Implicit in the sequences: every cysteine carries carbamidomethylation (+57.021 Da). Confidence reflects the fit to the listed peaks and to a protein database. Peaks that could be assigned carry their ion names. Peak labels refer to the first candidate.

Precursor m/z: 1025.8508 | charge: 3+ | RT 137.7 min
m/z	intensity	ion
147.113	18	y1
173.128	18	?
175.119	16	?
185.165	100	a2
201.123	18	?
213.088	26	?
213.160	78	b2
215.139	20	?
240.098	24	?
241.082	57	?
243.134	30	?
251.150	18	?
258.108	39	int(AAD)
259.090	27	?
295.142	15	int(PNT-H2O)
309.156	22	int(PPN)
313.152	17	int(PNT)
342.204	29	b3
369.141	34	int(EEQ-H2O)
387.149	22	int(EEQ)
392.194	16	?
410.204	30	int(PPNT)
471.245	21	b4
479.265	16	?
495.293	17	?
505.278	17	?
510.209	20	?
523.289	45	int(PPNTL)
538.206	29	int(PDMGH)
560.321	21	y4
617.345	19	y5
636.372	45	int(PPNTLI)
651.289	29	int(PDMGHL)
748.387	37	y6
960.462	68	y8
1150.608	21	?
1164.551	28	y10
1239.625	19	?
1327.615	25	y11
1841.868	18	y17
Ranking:
- VLEEQPPNTLIGSLAADYGFPDMGHLYK - 90%
Modifications: none
Elemental formula: C140H211N33O43S
Calculated mass: 3074.5059 Da
Mass error: +8.0 ppm
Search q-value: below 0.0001
Protein match: Cadherin domain-containing protein (PCDH1, A0ABI8AH08)
Protein positions: 64-91

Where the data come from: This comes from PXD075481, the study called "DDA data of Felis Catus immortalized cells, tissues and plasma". The sample derives from Felis catus. Experimental condition: material: brain tissue; health: healthy. Protein cleavage by trypsin. Instrument = Q Exactive HF; fragmentation = HCD.